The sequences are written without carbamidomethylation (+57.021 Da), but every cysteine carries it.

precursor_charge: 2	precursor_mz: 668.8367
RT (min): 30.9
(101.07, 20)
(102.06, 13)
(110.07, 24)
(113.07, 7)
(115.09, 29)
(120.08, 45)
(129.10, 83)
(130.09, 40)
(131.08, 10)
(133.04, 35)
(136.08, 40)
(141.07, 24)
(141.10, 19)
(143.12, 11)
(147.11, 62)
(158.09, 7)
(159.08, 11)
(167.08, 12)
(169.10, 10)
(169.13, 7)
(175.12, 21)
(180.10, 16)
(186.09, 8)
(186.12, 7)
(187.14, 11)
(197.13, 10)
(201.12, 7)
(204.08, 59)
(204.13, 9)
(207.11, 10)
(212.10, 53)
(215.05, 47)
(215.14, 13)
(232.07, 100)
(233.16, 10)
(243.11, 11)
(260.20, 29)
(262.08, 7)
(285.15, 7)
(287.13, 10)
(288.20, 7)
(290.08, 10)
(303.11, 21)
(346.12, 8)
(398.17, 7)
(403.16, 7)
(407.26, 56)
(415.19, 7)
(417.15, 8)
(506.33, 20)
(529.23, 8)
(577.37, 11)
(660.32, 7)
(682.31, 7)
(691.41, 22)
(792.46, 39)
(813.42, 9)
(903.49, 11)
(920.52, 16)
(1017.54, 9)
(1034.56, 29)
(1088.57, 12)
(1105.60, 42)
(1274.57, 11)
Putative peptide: ACANQTNAVFLK - 99%
Mods: only the fixed ones
Bond coverage: 10 of 11
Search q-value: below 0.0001
Organism: Phaeodactylum tricornutum
Neutral mass: 1335.659 Da
Identified fragments: 101.07 = Q immonium | 120.08 = F immonium | 129.10 = y1-18 | 130.09 = y1-17 | 133.04 = C(cam) immonium | 147.11 = y1 | 158.09 = internal AN-28 | 186.09 = internal AN | 204.08 = a2 | 232.07 = b2 | 243.11 = internal NQ | 260.20 = y2 | 285.15 = internal NAV | 287.13 = internal TNA | 303.11 = b3 | 346.12 = internal CAN | 407.26 = y3 | 415.19 = internal ANQT | 417.15 = b4 | 506.33 = y4 | 577.37 = y5 | 660.32 = prec-17^2 | 691.41 = y6 | 792.46 = y7 | 903.49 = y8-17 | 920.52 = y8 | 1017.54 = y9-17 | 1034.56 = y9 | 1088.57 = y10-17 | 1105.60 = y10

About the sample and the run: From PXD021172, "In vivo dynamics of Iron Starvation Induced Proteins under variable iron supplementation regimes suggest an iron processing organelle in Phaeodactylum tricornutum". Organism: Phaeodactylum tricornutum. Recorded for this sample: material: cells. Proteins were cut into peptides with trypsin. Acquired on Q Exactive Plus.